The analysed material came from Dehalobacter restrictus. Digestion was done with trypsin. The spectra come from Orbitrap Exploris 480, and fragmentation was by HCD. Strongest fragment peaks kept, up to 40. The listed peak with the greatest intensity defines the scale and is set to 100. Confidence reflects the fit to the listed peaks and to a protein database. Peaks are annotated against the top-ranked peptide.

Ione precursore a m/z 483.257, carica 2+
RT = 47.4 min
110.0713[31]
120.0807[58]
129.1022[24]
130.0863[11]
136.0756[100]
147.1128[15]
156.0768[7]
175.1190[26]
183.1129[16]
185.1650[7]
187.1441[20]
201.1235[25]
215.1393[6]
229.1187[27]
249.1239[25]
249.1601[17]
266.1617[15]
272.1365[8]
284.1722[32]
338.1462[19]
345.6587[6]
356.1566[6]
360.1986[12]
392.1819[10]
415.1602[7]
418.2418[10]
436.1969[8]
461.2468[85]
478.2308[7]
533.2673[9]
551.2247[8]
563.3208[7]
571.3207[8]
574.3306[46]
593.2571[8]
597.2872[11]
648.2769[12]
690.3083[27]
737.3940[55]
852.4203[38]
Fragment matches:
  175.1190 y1
  360.1986 y3
  461.2468 y4
  574.3306 y5
  737.3940 y6
  852.4203 y7
  229.1187 b2
  392.1819 b3
  272.1365 y2-NH3
  201.1235 a2
  187.1441 internal IT-CO
  215.1393 internal IT
  136.0756 imm. Y
Sequences that fit:
1. LDYITANR [confident, 99%]
Modifications: none | Molecular formula: C42H68N12O14 | Intensity explained: 53% | Bonds covered: 6 of 7 | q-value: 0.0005 | Protein match: Uncharacterized protein (GQ588_11020, A0A857DLX4) | Protein's organism: Dehalobacter restrictus | Measured neutral mass: 964.499 Da | Stretches of unproven order: A6-N7